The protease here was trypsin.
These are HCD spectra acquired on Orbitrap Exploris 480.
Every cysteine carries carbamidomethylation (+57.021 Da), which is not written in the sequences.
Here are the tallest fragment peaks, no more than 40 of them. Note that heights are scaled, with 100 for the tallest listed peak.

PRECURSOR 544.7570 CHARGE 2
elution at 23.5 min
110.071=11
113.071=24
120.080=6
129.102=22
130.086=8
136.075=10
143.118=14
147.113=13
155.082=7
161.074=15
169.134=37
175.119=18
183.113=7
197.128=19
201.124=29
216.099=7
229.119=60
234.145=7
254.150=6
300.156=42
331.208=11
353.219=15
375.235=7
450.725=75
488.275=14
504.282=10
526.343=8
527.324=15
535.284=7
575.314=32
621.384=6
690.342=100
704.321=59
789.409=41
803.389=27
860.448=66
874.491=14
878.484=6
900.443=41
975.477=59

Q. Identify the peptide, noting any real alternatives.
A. GMPVEEDVGR, 0.99

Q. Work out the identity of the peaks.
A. a2 161.07 | y1 175.12 | y3 331.21 | y8++ 450.73 | y6 704.32 | y7 803.39 | y8 900.44
Probable co-eluting peptide: IDAVDAETVR, charge 2, m/z 544.78; its peaks: b2 229.12 | b3 300.16 | y3 375.24 | y5 575.31 | y6 690.34 | y7 789.41 | y8 860.45 | y9 975.48